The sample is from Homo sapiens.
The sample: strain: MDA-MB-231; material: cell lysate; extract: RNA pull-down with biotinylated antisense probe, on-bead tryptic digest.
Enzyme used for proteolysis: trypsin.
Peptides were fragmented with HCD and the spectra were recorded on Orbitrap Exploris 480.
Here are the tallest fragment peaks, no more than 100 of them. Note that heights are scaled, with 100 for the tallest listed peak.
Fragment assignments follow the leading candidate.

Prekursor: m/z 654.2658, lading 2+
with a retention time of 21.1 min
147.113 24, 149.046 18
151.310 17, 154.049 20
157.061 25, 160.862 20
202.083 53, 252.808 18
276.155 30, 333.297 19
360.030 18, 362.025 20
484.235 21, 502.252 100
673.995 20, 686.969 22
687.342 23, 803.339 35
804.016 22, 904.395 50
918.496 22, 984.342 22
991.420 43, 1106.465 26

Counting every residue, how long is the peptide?
It contains 12 residues.

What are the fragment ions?
502.25,y_4
202.08,b_2
904.40,y_8
991.42,y_9
803.34,y_7
276.16,y_2
1106.47,y_10
147.11,y_1
484.24,y_4-H2O

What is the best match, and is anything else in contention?
SNDSTDGEPEEK
Posterior probability: 0.99
Close rivals: nothing close

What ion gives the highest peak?
The peak at m/z 502.252 is assigned to y_4, which represents the last 4 residues (PEEK), charge 1+.

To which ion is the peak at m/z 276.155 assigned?
The ion y_2 gives the peak at m/z 276.155; it corresponds to the last 2 residues (EK), charge 1+.